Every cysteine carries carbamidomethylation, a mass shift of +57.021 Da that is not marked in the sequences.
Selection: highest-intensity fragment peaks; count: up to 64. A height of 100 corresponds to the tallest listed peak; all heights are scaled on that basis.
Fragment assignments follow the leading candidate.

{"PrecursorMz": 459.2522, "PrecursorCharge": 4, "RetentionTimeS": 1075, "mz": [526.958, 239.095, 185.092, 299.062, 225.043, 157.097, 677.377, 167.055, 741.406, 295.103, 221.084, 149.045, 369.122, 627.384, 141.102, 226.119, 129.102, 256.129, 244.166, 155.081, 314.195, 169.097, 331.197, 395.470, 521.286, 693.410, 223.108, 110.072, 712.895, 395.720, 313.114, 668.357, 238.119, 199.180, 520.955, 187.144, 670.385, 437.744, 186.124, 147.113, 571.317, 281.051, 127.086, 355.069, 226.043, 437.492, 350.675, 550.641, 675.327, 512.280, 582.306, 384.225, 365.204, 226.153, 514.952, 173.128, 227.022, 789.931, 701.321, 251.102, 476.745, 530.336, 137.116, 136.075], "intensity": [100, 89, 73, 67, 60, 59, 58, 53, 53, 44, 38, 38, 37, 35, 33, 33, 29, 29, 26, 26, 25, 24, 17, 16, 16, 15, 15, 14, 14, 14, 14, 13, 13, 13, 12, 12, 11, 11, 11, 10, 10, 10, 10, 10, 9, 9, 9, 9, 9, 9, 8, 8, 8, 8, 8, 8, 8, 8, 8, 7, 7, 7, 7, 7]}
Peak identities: 129.102 y1-18 | 147.113 y1 | 157.097 a2 | 185.092 b2 | 226.119 int APG | 226.153 y2-18 | 238.119 b3-18 | 244.166 y2 | 256.129 b3 | 314.195 y6^2 | 331.197 y3 | 384.225 int PAKS | 395.470 y16^4 | 395.720 y16^4 isotope | 437.492 y18^4 | 437.744 y18^4 isotope | 526.958 y16^3 | 550.641 y17^3 | 627.384 y6 | 677.377 y13^2 | 712.895 y14^2 | 741.406 y15^2 | 789.931 y16^2
Leading candidate: SPAPGAPTRSPSTPAKSPK
Conf.: very strong, 99%
Mods: none
Monoisotopic mass: 1832.9745 Da
Share of listed intensity explained: 45%
Backbone bonds with an ion: 10 of 18
Species: Homo sapiens
Precursor neutral mass: 1832.980 Da
Stretches of unproven order: P7-T13, P14-K16

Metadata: Organism: Homo sapiens. Experimental condition: extract: whole proteome; method: triplex SILAC (light/medium/heavy), basic reversed-phase fractionation, Q Exactive; silac mix: light DMSO, medium lenalidomide 1 uM, heavy lenalidomide 10 uM; fraction: 01. Digested with trypsin. The technique used to fragment the peptides was HCD.